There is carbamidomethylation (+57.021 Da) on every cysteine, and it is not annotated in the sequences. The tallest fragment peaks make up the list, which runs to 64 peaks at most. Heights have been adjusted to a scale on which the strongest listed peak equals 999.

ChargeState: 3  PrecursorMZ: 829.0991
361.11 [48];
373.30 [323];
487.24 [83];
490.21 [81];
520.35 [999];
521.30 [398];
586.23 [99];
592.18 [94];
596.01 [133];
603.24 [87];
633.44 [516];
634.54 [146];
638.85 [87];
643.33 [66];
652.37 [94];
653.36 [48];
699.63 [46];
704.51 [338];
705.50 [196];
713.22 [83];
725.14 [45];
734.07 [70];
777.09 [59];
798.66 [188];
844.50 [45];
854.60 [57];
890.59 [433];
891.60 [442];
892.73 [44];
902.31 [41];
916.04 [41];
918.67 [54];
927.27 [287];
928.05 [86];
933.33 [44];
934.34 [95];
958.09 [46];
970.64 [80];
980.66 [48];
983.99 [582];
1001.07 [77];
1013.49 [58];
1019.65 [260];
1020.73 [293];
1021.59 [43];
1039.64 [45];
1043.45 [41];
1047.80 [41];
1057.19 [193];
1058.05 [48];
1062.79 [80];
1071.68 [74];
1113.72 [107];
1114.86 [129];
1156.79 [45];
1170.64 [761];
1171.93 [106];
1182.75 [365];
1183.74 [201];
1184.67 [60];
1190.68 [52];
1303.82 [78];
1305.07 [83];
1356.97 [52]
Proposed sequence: IVHASDYFEQLYEWALFLIK (confidence 99%)
PTMs: none; Chemical formula: C122H173N25O31; Calculated mass: 2484.2729 Da; Precursor mass error: +1.0 ppm; Intensity explained: 61%; Backbone bonds with an ion: 10 of 19; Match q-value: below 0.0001; Precursor neutral mass: 2484.275 Da
Marked peaks: 373.30 [y3], 490.21 [b5-H2O], 520.35 [y4], 521.30 [y4 M+1], 592.18 [y9^2], 596.01 [b10^2], 633.44 [y5], 634.54 [y5 M+1], 643.33 [b11-H2O^2], 652.37 [b11^2], 704.51 [y6], 705.50 [y6 M+1], 734.07 [b12^2], 777.09 [y12^2], 798.66 [b13^2], 890.59 [y7], 891.60 [b14^2], 927.27 [b15^2], 933.33 [b8], 980.66 [y15-H2O^2], 1019.65 [y8], 1057.19 [b17^2], 1113.72 [b18^2], 1182.75 [y9], 1183.74 [y9 M+1], 1190.68 [b10]

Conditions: This sample is of Cutibacterium granulosum DSM 20700 origin. Proteins were subjected to digestion with trypsin. MS instrument: Orbitrap Fusion Lumos | fragmentation: CID. Fragment masses are of low resolution, good to about 0.5 m/z.